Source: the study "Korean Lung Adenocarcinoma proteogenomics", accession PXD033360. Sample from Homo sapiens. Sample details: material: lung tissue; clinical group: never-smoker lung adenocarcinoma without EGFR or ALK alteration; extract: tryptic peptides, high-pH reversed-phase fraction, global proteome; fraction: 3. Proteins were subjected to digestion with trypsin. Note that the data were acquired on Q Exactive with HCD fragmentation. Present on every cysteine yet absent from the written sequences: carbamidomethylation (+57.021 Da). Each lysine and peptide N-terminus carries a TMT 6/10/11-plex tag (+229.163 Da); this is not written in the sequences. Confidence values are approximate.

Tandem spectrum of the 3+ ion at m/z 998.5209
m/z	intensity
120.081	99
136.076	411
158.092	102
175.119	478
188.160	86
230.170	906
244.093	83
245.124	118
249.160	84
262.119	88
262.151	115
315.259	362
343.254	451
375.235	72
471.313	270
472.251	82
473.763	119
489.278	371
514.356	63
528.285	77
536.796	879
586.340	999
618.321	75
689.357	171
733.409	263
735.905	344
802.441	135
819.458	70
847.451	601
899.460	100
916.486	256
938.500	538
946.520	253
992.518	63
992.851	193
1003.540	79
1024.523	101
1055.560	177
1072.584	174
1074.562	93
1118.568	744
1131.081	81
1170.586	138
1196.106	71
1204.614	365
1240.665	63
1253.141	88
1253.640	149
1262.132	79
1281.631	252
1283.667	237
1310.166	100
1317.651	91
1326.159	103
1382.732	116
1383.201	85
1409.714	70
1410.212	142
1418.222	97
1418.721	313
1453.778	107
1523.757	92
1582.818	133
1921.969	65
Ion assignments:
imm(F): 120.081
imm(Y): 136.076
y(1)-NH3: 158.092
y(1): 175.119
cleaved tag: 230.170
internal-QD: 244.093
y(2)-NH3: 245.124
internal-FN: 262.119
y(2): 262.151
a(1): 315.259
b(1): 343.254
y(3): 375.235
b(2): 471.313
y(4)-NH3: 472.251
y(4): 489.278
y(9)-NH3^2: 528.285
y(9)^2: 536.796
b(3): 586.340
y(5): 618.321
y(6): 689.357
b(4): 733.409
y(13)^2: 735.905
y(7): 802.441
a(5): 819.458
b(5): 847.451
y(8)-NH3: 899.460
y(8): 916.486
y(16)^2: 938.500
b(6): 946.520
precursor-H2O^3: 992.518
precursor-NH3^3: 992.851
b(7): 1003.540
y(18)^2: 1024.523
y(9)-NH3: 1055.560
y(9): 1072.584
b(8): 1118.568
y(20)^2: 1131.081
y(10)-NH3: 1170.586
y(21)-NH3^2: 1196.106
y(21)^2: 1204.614
b(20)^2: 1253.141
a(9): 1253.640
y(22)^2: 1262.132
b(9): 1281.631
y(11)-NH3: 1283.667
b(21)^2: 1310.166
y(23)-NH3^2: 1317.651
y(23)^2: 1326.159
y(12)-NH3: 1382.732
b(23)^2: 1410.212
y(13)-NH3: 1453.778
b(11): 1523.757
y(14)-NH3: 1582.818
b(15): 1921.969
Plausible peptides:
1. LQDFNVGDYIEAVLDRNLAENISR (high, 99%)
Formula: C128[13C]4H210N35[15N]O43; Theoretical neutral mass: 2992.5457 Da; Precursor mass error: -1.6 ppm; Share of listed intensity explained: 92%; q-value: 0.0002; Species: Homo sapiens